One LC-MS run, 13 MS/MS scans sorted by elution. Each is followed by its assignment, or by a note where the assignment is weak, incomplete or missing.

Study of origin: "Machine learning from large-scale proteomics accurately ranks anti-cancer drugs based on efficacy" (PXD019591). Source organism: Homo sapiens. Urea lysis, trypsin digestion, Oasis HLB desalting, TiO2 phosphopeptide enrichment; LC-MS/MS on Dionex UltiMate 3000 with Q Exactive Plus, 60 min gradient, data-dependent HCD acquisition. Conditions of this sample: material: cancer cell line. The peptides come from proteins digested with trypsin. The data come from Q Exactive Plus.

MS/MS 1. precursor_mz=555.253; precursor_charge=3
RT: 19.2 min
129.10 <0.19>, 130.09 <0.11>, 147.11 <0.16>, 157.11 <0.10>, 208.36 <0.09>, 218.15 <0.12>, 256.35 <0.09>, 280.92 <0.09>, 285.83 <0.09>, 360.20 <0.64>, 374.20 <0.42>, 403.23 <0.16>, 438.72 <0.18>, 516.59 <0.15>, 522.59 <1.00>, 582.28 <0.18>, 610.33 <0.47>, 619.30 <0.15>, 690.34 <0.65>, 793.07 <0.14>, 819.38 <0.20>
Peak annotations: 147.11: y1 +K; 218.15: y2 +A; 403.23: y4 +GQ; 619.30: y6 +SE; 690.34: y7 +A; 819.38: y8 +E; 129.10: y1-H2O; 130.09: y1-NH3; 610.33: b6-H3PO4; 374.20: b7-H3PO4++; 438.72: b8-H3PO4++; 582.28: b11-H3PO4++; 522.59: precursor-H3PO4+++
Suggested sequence: RPLSS[+79.9663]SHEASEGQAK, unlikely; alternatively RPLSSS[+79.9663]HEASEGQAK, unlikely; alternatively RPLS[+79.9663]SSHEASEGQAK, unlikely
The doubt is over which residue is modified.
Precursor neutral mass: 1662.737 Da

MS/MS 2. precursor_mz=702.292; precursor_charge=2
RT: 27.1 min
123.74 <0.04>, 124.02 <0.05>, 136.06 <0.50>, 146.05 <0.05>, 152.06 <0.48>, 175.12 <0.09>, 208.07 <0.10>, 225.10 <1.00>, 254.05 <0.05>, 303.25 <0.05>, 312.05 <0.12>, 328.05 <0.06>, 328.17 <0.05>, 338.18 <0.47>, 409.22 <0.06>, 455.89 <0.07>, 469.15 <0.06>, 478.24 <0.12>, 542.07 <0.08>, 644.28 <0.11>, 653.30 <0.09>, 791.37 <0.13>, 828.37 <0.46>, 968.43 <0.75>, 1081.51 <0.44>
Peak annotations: 175.12: y1 +R; 644.28: y5; 828.37: y7 +PS; 225.10: b2 +SH; 338.18: b3 +I; 409.22: b4 +A; 968.43: y9-H3PO4; 1081.51: y10-H3PO4; 478.24: b5-H3PO4; 653.30: precursor-H3PO4++
Suggested sequence: SHIAS[+79.9663]PSPC[+57.0215]PDR, confident
PTMs: phosphorylation on S5 and carbamidomethylation on C9; Formula: C54H87N18O22PS; Matched intensity: 65%; Cleavages seen: 6 of 11; Precursor neutral mass: 1402.569 Da

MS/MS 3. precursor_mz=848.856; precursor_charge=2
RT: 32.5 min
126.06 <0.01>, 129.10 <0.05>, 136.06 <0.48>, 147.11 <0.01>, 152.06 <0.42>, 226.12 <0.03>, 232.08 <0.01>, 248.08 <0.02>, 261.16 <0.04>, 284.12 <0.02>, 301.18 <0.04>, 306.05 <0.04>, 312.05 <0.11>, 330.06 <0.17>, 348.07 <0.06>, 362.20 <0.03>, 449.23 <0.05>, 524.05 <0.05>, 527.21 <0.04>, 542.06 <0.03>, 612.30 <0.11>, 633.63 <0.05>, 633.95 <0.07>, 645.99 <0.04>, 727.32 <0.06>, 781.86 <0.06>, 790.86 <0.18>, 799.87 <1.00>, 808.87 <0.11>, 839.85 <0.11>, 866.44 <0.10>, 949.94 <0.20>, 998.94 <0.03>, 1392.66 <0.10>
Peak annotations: 147.11: y1 +K; 261.16: y2 +N; 362.20: y3 +T; 449.23: y4 +S; 612.30: y5 +Y; 727.32: y6 +D; 129.10: y1-H2O; 799.87: precursor-H3PO4++; 839.85: precursor-H2O++
Suggested sequence: S[+79.9663]RSTTELDDYSTNK, possible; alternatively SRSTT[+79.9663]ELDDYSTNK, unlikely; alternatively SRS[+79.9663]TTELDDYSTNK, unlikely; alternatively SRST[+79.9663]TELDDYSTNK, unlikely
The doubt is over which residue is modified.
Precursor neutral mass: 1695.697 Da

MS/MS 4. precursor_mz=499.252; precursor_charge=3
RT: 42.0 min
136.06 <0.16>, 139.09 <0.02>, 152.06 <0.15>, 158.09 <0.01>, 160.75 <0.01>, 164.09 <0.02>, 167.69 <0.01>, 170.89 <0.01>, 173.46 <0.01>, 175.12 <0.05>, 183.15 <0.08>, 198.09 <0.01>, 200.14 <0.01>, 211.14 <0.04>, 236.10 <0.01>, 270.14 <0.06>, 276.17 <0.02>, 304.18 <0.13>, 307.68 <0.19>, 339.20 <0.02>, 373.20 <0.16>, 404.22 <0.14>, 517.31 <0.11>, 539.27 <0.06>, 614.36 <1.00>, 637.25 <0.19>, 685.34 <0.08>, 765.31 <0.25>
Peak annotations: 175.12: y1 +R; 276.17: y2 +T; 404.22: y3 +Q; 517.31: y4 +I; 614.36: y5 +P; 307.68: y5++; 304.18: b2 +RF; 158.09: y1-NH3; 373.20: b3-H3PO4; 637.25: b5-H2O; 685.34: b6-H3PO4; 765.31: b6-H2O; 183.15: internal PI-CO; 211.14: internal PI; 339.20: internal PIQ
Suggested sequence: RFS[+79.9663]PSQVPIQTR, probable
PTMs: phosphorylation on S3; Formula: C62H103N20O21P; Matched intensity: 82%; Cleavages seen: 6 of 11; Precursor neutral mass: 1494.734 Da

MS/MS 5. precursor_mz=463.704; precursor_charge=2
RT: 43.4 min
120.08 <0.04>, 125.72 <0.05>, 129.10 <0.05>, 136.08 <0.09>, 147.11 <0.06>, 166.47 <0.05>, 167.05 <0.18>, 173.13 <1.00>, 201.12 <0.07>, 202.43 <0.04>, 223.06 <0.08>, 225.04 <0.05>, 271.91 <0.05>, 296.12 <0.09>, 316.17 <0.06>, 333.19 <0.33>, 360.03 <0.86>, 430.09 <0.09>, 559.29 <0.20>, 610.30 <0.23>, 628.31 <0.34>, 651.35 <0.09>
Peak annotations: 147.11: y1 +K; 333.19: y2 +W; 559.29: y4 +PE; 201.12: b2 +SI; 129.10: y1-H2O; 316.17: y2-NH3; 628.31: y5-H3PO4; 173.13: a2
Suggested sequence: SIS[+79.9663]PEWK, confident
PTMs: phosphorylation on S3; Formula: C39H60N9O15P; Matched intensity: 51%; Cleavages seen: 4 of 6; Precursor neutral mass: 925.393 Da

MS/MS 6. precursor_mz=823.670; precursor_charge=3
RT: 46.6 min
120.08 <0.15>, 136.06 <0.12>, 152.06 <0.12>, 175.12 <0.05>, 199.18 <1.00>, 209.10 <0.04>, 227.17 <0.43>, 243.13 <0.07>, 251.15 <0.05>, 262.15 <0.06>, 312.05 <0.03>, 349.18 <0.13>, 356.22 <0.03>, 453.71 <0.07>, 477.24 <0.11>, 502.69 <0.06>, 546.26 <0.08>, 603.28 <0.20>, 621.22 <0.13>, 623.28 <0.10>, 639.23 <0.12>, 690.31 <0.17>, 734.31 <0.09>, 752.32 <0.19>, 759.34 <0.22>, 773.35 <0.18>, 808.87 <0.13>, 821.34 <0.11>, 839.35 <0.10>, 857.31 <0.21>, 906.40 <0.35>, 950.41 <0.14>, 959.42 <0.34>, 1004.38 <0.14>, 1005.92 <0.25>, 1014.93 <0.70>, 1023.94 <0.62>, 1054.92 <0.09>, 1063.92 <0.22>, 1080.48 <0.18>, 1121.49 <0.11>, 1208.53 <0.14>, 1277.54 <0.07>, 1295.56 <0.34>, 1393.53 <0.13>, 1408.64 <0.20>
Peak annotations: 175.12: y1 +R; 262.15: y2 +S; 349.18: y3 +S; 477.24: y4 +Q; 227.17: b2 +LL; 356.22: b3 +E; 546.26: y5-H3PO4; 603.28: y6-H3PO4; 690.31: y7-H3PO4; 857.31: y8-H3PO4; 1004.38: y9-H3PO4; 502.69: y9-H3PO4++; 1393.53: y13-H3PO4; 199.18: a2; 120.08: immonium F
Suggested sequence: LLEGEDAHLSSSQFS[+79.9663]SGS[+79.9663]QSSR, probable
PTMs: phosphorylation on S15 and phosphorylation on S18; Formula: C94H151N29O45P2; Matched intensity: 34%; Cleavages seen: 6 of 21; Precursor neutral mass: 2467.988 Da

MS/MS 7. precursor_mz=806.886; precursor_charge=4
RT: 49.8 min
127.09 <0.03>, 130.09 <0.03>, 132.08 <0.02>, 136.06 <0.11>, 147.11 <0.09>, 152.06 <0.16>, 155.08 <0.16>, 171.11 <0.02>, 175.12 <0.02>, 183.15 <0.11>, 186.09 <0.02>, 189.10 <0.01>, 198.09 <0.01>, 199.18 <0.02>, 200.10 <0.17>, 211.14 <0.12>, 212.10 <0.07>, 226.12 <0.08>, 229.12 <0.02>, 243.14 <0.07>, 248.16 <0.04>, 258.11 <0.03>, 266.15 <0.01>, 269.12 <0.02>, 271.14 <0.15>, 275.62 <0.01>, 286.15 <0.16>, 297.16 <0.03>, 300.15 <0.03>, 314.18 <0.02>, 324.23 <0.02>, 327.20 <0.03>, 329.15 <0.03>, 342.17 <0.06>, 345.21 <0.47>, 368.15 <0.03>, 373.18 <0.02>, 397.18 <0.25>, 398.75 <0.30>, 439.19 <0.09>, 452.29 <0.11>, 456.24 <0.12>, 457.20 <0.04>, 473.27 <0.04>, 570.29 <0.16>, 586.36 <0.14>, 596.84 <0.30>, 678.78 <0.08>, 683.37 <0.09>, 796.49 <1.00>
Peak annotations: 147.11: y1 +K; 248.16: y2 +T; 345.21: y3 +P; 473.27: y4 +Q; 586.36: y5 +L; 796.49: y7 +PL; 398.75: y7++; 596.84: y12++; 200.10: b3 +GAA; 271.14: b4 +A; 342.17: b5 +A; 457.20: b6 +D; 570.29: b7 +L; 683.37: b8 +L; 130.09: y1-NH3; 327.20: y3-H2O; 456.24: y4-NH3; 439.19: b6-H2O; 243.14: a4; 314.18: a5; 127.09: internal PG-CO; 155.08: internal PG; 183.15: internal PL-CO; 186.09: internal GQ; 211.14: internal PL; 212.10: internal PGG; 226.12: internal QP; 229.12: internal DL; 258.11: internal AAD; 269.12: internal PGGG; 300.15: internal ADL; 324.23: internal PLL; 329.15: internal AAAD; 397.18: internal PGGGQ; 452.29: internal QPLL
Suggested sequence: GAAAADLLSSS[+79.9663]PESQHGGTQSPGGGQPLLQPTK, unlikely; alternatively GAAAADLLSSSPESQHGGTQS[+79.9663]PGGGQPLLQPTK, unlikely; alternatively GAAAADLLSS[+79.9663]SPESQHGGTQSPGGGQPLLQPTK, unlikely; alternatively GAAAADLLSSSPES[+79.9663]QHGGTQSPGGGQPLLQPTK, unlikely
The doubt is over which residue is modified.
Precursor neutral mass: 3223.515 Da

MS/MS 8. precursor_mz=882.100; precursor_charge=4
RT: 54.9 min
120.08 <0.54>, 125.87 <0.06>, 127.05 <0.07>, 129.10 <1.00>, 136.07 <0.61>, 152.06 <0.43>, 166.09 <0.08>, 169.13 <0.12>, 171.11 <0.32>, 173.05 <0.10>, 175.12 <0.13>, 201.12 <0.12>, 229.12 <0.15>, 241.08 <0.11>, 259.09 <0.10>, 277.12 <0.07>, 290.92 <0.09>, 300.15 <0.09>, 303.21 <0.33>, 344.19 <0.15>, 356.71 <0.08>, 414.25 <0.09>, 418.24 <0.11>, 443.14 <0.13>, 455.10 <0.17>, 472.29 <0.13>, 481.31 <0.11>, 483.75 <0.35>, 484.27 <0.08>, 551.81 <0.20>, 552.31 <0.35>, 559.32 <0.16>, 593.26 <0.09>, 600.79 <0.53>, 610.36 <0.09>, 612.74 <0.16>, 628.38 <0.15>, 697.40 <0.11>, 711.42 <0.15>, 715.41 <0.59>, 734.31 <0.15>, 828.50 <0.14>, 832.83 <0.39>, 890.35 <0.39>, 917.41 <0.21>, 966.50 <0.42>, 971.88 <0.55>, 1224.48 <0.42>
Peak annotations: 303.21: y2 +RK; 418.24: y3 +D; 481.31: b5; 628.38: b6 +F; 715.41: b7 +S; 828.50: b8 +I; 1224.48: y11-H3PO4; 612.74: y11-H3PO4++; 610.36: b6-H2O; 697.40: b7-H2O; 129.10: a2; 344.19: internal PVF; 120.08: immonium F
Suggested sequence: GVKPVFSIGDEEEY[+79.9663]DTDEIDS[+79.9663]SSMSDDDRK, unlikely; alternatively GVKPVFSIGDEEEYDT[+79.9663]DEIDS[+79.9663]SSMSDDDRK, unlikely; alternatively GVKPVFSIGDEEEY[+79.9663]DTDEIDSSSMS[+79.9663]DDDRK, unlikely; alternatively GVKPVFSIGDEEEY[+79.9663]DTDEIDSSS[+79.9663]MSDDDRK, unlikely
The doubt is over which residue is modified.
Precursor neutral mass: 3524.371 Da

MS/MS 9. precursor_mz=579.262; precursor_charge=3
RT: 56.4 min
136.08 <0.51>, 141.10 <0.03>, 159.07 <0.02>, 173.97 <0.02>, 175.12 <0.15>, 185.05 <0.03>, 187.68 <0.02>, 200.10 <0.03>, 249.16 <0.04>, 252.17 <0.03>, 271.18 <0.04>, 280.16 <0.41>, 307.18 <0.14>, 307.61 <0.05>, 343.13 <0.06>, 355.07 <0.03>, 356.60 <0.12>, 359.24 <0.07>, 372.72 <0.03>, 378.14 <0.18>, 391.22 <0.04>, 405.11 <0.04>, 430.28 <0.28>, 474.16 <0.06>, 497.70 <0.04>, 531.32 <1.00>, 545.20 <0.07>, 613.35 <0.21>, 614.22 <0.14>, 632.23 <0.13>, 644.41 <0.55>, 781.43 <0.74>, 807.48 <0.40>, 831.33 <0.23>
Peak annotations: 175.12: y1 +R; 359.24: y3 +AL; 430.28: y4 +A; 531.32: y5 +T; 644.41: y6 +I; 807.48: y7 +Y; 271.18: y2-NH3; 474.16: b5-H3PO4; 545.20: b6-H3PO4; 632.23: b7-H3PO4; 831.33: b9-H3PO4; 159.07: internal AS; 200.10: internal AQ; 136.08: immonium Y
Suggested sequence: AS[+79.9663]GEM[+15.9949]ASAQYITAALR, possible; alternatively ASGEM[+15.9949]AS[+79.9663]AQYITAALR, unlikely
The doubt is over which residue is modified.
Precursor neutral mass: 1734.764 Da

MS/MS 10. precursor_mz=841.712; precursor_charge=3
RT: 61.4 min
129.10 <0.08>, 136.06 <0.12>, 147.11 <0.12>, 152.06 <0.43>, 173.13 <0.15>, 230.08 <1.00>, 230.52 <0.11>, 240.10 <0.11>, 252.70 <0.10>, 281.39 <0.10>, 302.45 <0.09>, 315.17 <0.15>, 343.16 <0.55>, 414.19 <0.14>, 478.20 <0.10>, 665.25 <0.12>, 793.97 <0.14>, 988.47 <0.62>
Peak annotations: 147.11: y1 +K; 230.08: b2 +DN; 343.16: b3 +L; 414.19: b4 +A; 129.10: y1-H2O; 315.17: a3
Suggested sequence: DNLAQQSFNMEQANYTIQS[+79.9663]LK, unlikely; alternatively DNLAQQSFNMEQANYT[+79.9663]IQSLK, unlikely; alternatively DNLAQQSFNMEQANY[+79.9663]TIQSLK, unlikely
The doubt is over which residue is modified.
Precursor neutral mass: 2522.114 Da

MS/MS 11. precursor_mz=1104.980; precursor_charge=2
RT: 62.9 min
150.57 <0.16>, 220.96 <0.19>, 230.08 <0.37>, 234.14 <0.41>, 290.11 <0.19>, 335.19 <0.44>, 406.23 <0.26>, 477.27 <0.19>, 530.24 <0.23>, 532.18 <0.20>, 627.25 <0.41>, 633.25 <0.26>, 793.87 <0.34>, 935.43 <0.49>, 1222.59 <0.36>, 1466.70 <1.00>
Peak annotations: 234.14: y2 +SK; 335.19: y3 +T; 406.23: y4 +A; 477.27: y5 +A; 935.43: y9; 1222.59: y12 +SSL; 1466.70: y14 +PF
Suggested sequence: LPS[+79.9663]PTS[+79.9663]PFSSLSQDQAATSK, likely; alternatively LPS[+79.9663]PT[+79.9663]SPFSSLSQDQAATSK, unlikely; alternatively LPSPT[+79.9663]S[+79.9663]PFSSLSQDQAATSK, unlikely
The doubt is over which residue is modified.
Precursor neutral mass: 2207.945 Da

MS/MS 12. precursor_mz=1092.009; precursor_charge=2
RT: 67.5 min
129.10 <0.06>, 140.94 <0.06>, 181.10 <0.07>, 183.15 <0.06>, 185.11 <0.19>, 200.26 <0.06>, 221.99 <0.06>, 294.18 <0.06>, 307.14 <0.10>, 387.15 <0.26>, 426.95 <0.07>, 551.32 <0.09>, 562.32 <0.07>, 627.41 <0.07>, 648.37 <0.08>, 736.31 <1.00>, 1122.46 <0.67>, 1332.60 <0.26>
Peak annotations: 627.41: y6; 736.31: b8; 1122.46: b12; 1332.60: b14 +PL; 387.15: internal DPSS
Suggested sequence: KSSSSSGDPSSDPLGS[+79.9663]PTLLAL, possible
Precursor neutral mass: 2182.003 Da

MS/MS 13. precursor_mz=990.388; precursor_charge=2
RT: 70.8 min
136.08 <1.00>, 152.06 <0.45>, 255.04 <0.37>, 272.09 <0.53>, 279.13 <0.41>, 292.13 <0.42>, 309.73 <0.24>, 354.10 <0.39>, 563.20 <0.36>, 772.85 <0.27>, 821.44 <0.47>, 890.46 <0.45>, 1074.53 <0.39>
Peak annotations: 821.44: y7; 255.04: b2 +S[+79.9663]S; 890.46: y8-H3PO4; 1074.53: y10-H3PO4; 272.09: b3-H3PO4; 563.20: b5-H3PO4; 292.13: internal YQ; 136.08: immonium Y
Suggested sequence: S[+79.9663]SDYQFPSS[+79.9663]PFTDTLK, possible; alternatively SS[+79.9663]DYQFPSS[+79.9663]PFTDTLK, unlikely
The doubt is over which residue is modified.
Precursor neutral mass: 1978.761 Da